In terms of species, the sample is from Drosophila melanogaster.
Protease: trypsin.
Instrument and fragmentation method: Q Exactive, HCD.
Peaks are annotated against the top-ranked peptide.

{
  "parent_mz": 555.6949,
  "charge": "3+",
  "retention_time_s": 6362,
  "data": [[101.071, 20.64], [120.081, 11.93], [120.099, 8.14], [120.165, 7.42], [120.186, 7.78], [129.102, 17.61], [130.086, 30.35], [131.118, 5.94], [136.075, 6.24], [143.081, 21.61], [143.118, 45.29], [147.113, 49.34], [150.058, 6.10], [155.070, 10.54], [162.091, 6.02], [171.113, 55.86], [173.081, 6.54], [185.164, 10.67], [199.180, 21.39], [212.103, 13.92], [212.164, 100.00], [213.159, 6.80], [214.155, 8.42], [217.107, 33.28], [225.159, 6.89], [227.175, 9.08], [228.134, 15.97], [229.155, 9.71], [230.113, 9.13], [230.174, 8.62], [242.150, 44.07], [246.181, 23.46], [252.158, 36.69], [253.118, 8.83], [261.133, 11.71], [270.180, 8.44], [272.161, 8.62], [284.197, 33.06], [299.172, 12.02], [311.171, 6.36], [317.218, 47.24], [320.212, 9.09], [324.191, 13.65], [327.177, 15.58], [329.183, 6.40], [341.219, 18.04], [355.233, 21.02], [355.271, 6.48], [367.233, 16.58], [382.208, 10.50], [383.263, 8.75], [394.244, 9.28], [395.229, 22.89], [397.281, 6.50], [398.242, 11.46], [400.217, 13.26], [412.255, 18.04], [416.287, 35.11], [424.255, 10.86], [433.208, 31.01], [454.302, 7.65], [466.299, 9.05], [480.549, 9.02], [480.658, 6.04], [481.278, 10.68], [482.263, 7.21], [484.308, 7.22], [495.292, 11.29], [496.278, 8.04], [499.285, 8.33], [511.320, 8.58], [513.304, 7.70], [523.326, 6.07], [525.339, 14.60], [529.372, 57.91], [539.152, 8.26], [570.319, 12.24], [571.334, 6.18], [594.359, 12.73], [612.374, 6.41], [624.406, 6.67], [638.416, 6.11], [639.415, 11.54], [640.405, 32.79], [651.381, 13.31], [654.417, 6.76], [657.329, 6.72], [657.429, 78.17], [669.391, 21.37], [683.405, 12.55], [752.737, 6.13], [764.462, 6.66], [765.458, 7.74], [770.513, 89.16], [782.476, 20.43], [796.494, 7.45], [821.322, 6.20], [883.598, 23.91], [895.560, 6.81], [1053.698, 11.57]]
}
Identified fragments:
147.11 → y1
246.18 → y2
317.22 → y3
416.29 → y4
529.37 → y5
657.43 → y6
770.51 → y7
883.60 → y8
1053.70 → y10
171.11 → b2
270.18 → b3
398.24 → b4
499.29 → b5
612.37 → b6
669.39 → b7
782.48 → b8
895.56 → b9
129.10 → y1-H2O
130.09 → y1-NH3
229.16 → y2-NH3
640.41 → y6-NH3
481.28 → b5-H2O
482.26 → b5-NH3
594.36 → b6-H2O
651.38 → b7-H2O
764.46 → b8-H2O
143.12 → a2
185.16 → internal-LV-CO
199.18 → internal-LL-CO
212.10 → internal-QT-H2O
213.16 → internal-LV
214.16 → internal-LQ-CO
227.18 → internal-LL
228.13 → internal-VQ
230.11 → internal-QT
242.15 → internal-LQ
272.16 → internal-TLG
284.20 → internal-LGL
299.17 → internal-AVQ
311.17 → internal-VQT-H2O
329.18 → internal-VQT
341.22 → internal-QLV
355.23 → internal-LLQ
383.26 → internal-LVAV
397.28 → internal-LGLL
400.22 → internal-AVQT
412.26 → internal-QLVA
454.30 → internal-LQLV
101.07 → immonium Q
Hits:
#1 VAVQTLGLLLQLVAVK: 99%
Molecular formula: C78H141N19O20
Theoretical neutral mass: 1664.0600 Da
Bond coverage: 14 of 15
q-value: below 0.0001
Protein match: Nucleolar complex protein 1 (Noc1, Q9VTE6)
Residues: 581-596
Protein's organism: Drosophila melanogaster
Observed mass: 1664.063 Da
Order not fixed by the main ion series: V1-A2